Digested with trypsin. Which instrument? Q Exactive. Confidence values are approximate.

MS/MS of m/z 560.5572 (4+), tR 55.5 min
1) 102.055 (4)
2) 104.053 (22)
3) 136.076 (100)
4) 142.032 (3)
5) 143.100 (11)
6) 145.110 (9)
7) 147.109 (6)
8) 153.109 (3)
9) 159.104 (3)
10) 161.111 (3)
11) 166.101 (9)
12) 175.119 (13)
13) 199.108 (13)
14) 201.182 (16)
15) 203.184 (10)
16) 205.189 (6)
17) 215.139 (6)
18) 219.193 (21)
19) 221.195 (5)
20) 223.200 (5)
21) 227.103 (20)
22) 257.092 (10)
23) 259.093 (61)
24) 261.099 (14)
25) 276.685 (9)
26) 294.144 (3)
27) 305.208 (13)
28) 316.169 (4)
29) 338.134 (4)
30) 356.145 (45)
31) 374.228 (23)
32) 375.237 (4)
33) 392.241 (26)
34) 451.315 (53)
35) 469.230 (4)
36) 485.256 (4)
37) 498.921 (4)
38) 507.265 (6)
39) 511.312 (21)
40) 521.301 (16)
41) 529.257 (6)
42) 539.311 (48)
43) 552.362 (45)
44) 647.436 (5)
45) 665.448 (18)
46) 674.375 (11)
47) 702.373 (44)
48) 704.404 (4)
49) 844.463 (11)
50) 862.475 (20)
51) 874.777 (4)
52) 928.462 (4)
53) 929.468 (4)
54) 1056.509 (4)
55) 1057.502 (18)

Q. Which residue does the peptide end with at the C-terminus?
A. Lysine, symbol K.

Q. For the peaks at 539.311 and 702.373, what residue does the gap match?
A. The spacing of 163.062 matches tyrosine (Y), whose residue mass is 163.063.

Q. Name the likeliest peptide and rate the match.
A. [iTRAQ8plex]-SFYPEEISSMVLTK[iTRAQ8plex]
ID confidence: 0.99

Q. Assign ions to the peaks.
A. [(451.32, "y(1)"), (552.36, "y(2)"), (276.69, "y(2)++"), (665.45, "y(3)"), (392.24, "b(1)"), (539.31, "b(2)"), (702.37, "b(3)"), (928.46, "b(5)"), (1057.50, "b(6)"), (647.44, "y(3)-H2O"), (521.30, "b(2)-H2O"), (511.31, "a(2)"), (674.38, "a(3)"), (199.11, "internal PE-CO"), (215.14, "internal LT"), (227.10, "internal PE"), (259.09, "internal EE"), (338.13, "internal PEE-H2O"), (356.15, "internal PEE"), (469.23, "internal PEEI"), (102.06, "E immonium"), (104.05, "M immonium"), (136.08, "Y immonium"), (305.21, "whole tag"), (929.47, "b(5) M+1")]

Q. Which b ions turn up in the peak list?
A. b1, b2, b3, b5 and b6.

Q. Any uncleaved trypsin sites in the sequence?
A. None were missed.